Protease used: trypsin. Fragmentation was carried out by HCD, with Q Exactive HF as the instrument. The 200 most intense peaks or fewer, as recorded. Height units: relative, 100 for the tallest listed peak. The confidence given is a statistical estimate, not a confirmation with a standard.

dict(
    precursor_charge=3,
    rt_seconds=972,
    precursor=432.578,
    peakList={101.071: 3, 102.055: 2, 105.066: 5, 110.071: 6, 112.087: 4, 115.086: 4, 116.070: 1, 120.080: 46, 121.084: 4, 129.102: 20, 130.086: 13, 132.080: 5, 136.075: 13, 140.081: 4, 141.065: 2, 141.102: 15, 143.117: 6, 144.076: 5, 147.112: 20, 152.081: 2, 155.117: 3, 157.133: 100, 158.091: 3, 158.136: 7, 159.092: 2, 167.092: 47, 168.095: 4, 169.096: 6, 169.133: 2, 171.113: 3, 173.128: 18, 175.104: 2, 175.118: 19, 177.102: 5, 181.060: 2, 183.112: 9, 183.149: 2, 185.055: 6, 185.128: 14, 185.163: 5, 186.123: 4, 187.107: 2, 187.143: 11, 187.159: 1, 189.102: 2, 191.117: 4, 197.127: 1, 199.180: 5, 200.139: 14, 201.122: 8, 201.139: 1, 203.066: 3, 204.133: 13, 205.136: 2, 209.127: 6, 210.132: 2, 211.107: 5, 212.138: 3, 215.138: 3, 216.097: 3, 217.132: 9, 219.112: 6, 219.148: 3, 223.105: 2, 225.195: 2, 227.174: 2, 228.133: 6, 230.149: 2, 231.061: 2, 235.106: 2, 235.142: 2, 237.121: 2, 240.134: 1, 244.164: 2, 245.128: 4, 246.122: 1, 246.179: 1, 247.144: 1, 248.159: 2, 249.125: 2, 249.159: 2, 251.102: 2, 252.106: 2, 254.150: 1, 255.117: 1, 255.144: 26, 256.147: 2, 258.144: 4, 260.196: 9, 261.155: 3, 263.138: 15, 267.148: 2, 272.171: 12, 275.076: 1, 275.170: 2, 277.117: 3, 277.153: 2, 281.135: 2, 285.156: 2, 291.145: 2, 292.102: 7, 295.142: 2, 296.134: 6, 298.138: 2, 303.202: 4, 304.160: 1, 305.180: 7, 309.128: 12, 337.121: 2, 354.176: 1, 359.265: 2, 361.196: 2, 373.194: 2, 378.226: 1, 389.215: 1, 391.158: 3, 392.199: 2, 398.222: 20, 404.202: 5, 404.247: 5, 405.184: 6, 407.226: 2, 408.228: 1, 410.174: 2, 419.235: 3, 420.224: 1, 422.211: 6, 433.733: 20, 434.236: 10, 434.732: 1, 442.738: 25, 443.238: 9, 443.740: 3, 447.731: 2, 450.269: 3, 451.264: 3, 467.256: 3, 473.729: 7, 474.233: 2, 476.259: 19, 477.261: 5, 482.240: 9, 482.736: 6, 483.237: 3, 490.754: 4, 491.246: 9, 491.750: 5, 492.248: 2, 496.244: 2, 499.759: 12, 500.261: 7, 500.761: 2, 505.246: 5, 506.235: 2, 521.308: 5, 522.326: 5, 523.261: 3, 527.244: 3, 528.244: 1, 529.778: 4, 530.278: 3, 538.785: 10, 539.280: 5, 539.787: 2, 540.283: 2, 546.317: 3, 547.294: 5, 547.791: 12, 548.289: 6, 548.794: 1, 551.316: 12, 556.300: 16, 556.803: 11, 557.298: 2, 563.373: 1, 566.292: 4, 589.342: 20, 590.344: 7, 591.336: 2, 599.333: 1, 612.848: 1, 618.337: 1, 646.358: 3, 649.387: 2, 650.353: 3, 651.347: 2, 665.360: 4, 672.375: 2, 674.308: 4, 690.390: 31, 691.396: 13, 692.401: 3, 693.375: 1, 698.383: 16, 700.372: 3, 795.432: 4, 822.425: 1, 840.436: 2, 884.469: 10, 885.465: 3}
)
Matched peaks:
175.12: y1 +R
272.17: y2 +P
419.24: y3 +F
476.26: y4 +G
589.34: y5 +L
690.39: y6 +T
884.47: y7 +H[Carbamidomethyl]
442.74: y7^2
499.76: y8^2 +N
556.30: y9^2 +L
612.85: y10^2 +I
185.13: b2 +AI
158.09: y1-NH3
255.14: y2-NH3
672.38: y6-H2O
490.75: y8-H2O^2
491.25: y8-NH3^2
547.29: y9-H2O^2
547.79: y9-NH3^2
157.13: a2
143.12: int(LG-CO)
171.11: int(LG)
187.14: int(TL-CO)
197.13: int(TL-H2O)
199.18: int(IL-CO)
200.14: int(LN-CO)
215.14: int(TL)
217.13: int(FP-CO)
227.17: int(IL)
228.13: int(LN)
245.13: int(FP)
281.14: int(NH[Carbamidomethyl]-CO)
296.13: int(H[Carbamidomethyl]T)
309.13: int(NH[Carbamidomethyl])
410.17: int(NH[Carbamidomethyl]T)
422.21: int(LNH[Carbamidomethyl])
523.26: int(LNH[Carbamidomethyl]T)
110.07: imm H
112.09: imm R-NH3
120.08: imm F
121.08: imm F iso1
158.14: a2 iso1
201.14: int(LN-CO) iso1
256.15: y2-NH3 iso1
443.24: y7^2 iso1
443.74: y7^2 iso2
477.26: y4 iso1
491.75: y8-NH3^2 iso1
492.25: y8-NH3^2 iso2
500.26: y8^2 iso1
500.76: y8^2 iso2
548.29: y9-NH3^2 iso1
548.79: y9-NH3^2 iso2
556.80: y9^2 iso1
590.34: y5 iso1
691.40: y6 iso1
692.40: y6 iso2
885.47: y7 iso1
Leading candidate: AILNH[Carbamidomethyl]TLGFPR [75%]
Observed mass: 1294.712 Da